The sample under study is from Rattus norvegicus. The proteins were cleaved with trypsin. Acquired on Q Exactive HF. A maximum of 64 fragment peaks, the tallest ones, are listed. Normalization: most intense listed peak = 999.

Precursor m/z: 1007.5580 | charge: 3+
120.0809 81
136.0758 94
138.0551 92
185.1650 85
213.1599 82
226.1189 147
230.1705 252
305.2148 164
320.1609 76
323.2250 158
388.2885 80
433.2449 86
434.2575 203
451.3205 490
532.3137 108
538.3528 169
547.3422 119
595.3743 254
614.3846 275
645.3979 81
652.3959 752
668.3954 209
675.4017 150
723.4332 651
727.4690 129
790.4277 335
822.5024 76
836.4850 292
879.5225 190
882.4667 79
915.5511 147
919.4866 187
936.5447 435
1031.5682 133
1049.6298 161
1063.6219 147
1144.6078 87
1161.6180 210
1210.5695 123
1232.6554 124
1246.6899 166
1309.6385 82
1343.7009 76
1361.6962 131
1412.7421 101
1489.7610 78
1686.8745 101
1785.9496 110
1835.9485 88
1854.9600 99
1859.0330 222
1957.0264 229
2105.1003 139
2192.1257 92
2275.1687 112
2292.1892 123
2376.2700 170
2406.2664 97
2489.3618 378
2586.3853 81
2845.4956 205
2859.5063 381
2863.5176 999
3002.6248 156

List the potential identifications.
1. VLTFALSEEVRPQDTVSVIGGVAGGSK[TMTpro] 0.99

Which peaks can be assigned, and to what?
652.40 (y4), 723.43 (y5), 451.32 (y1), 936.54 (y8), 2489.36 (y22), 595.37 (y3), 879.52 (y7), 2376.27 (y21), 538.35 (y2), 305.21 (whole tag), 1049.63 (y9), 1785.95 (b16), 532.31 (b5), 1686.87 (b15), 1854.96 (b17-H2O), 433.24 (internal LTFA), 185.17 (a2), 213.16 (b2), 120.08 (imm F), 645.40 (b6), 320.16 (internal TFA), 822.50 (y6)

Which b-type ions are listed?
b2, b5, b6, b15 and b16.

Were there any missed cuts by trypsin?
None.

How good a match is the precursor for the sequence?
Calculated m/z: 1007.5578; error: +0.2 ppm.